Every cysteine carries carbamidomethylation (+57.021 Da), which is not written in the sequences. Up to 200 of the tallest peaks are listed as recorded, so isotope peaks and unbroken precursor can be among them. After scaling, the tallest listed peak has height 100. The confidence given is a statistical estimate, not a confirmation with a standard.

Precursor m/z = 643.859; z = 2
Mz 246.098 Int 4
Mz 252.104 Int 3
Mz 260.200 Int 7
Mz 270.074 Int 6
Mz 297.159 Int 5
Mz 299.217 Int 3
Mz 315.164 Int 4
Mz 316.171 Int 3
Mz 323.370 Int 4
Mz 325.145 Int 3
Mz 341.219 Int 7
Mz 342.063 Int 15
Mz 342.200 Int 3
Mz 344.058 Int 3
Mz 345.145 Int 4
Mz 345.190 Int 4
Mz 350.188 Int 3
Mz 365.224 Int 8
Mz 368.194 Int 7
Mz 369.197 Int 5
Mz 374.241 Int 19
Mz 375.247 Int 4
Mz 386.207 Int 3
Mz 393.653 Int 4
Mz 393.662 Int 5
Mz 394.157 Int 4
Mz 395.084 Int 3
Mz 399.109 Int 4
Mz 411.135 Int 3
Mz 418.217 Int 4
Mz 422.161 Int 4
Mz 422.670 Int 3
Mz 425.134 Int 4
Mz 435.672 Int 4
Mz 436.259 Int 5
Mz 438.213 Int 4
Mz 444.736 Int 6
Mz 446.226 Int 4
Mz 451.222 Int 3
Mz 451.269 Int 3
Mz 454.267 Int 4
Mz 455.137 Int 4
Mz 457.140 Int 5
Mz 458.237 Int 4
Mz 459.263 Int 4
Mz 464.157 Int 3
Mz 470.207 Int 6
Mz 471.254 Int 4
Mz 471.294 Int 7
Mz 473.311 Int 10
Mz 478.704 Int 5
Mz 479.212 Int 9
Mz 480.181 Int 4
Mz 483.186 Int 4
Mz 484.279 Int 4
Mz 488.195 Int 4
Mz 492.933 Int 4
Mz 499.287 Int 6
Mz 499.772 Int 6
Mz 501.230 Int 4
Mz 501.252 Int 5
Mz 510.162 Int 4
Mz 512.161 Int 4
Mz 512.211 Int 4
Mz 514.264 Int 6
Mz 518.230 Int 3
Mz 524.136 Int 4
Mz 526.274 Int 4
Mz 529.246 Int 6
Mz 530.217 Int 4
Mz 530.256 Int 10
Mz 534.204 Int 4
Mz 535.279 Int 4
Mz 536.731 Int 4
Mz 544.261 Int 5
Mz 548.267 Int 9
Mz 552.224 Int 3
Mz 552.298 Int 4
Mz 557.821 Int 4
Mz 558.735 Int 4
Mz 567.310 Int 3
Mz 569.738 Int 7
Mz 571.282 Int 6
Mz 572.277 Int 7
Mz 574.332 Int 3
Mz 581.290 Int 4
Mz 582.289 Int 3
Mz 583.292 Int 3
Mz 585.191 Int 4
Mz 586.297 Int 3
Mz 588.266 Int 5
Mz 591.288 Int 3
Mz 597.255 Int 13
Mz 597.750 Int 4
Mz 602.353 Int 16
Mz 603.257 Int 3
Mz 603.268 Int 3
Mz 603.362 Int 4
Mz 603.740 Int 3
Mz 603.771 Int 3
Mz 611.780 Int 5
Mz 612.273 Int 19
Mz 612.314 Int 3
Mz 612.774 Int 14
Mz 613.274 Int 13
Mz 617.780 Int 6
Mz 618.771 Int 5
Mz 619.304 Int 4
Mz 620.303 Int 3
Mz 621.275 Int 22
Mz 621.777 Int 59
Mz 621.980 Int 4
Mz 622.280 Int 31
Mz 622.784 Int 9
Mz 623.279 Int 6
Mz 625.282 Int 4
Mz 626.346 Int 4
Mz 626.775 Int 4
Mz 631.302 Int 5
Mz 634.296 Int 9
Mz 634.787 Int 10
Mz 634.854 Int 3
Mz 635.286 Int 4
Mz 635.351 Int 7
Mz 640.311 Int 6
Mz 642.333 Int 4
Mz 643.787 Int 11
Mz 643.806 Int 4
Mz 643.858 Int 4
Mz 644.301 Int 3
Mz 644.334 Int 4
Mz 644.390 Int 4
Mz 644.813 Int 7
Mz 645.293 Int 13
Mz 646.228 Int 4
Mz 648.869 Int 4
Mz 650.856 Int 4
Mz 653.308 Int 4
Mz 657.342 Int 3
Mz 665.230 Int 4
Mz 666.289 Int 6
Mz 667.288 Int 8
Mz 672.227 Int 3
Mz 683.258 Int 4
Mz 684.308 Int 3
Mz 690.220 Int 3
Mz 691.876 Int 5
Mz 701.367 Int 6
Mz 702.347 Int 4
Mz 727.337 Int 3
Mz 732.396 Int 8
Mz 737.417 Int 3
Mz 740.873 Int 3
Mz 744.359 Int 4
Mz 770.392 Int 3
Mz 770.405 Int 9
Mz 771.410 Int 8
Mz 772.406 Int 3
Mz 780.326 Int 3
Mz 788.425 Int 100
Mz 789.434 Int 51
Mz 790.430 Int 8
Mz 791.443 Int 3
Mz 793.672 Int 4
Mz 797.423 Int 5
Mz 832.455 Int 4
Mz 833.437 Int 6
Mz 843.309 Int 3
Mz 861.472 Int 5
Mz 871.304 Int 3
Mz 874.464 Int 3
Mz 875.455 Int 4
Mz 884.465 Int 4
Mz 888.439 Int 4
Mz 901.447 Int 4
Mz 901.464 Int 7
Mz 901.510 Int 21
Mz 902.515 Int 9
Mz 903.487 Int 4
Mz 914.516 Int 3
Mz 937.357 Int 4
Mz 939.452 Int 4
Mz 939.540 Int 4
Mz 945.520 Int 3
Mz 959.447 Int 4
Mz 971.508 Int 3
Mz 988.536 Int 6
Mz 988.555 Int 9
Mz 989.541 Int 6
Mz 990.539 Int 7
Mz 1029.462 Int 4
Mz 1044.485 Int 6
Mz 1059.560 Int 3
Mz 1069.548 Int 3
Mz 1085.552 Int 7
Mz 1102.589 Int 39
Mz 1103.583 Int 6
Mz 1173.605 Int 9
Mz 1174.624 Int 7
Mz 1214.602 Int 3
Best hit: LANSIWEVNIK
P(correct): 0.99
PTMs: none | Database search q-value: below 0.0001 | Residues the ladder does not order: I10-K11
Fragment assignments:
260.20 → y2
297.16 → int NSI-H2O
315.16 → int NSI
368.19 → b4-H2O
374.24 → y3
375.25 → y3 isotope
386.21 → b4
451.27 → y7++
471.29 → a5
473.31 → y4
499.29 → b5
602.35 → y5
603.36 → y5 isotope
634.85 → precursor-H2O++
635.35 → precursor-NH3++
643.86 → precursor++
770.41 → y6-H2O
771.41 → y6-H2O isotope
772.41 → y6-H2O 2nd isotope
788.43 → y6
789.43 → y6 isotope
790.43 → y6 2nd isotope
901.51 → y7
902.52 → y7 isotope
971.51 → y8-NH3
988.56 → y8
1085.55 → y9-NH3
1102.59 → y9
1173.61 → y10

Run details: Sampled organism(s): Adineta vaga. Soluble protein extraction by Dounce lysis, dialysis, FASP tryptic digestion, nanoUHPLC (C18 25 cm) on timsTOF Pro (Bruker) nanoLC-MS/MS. Recorded for this sample: material: whole animal soluble protein extract. Digestion of the proteins employed trypsin. Instrument used: timsTOF Pro.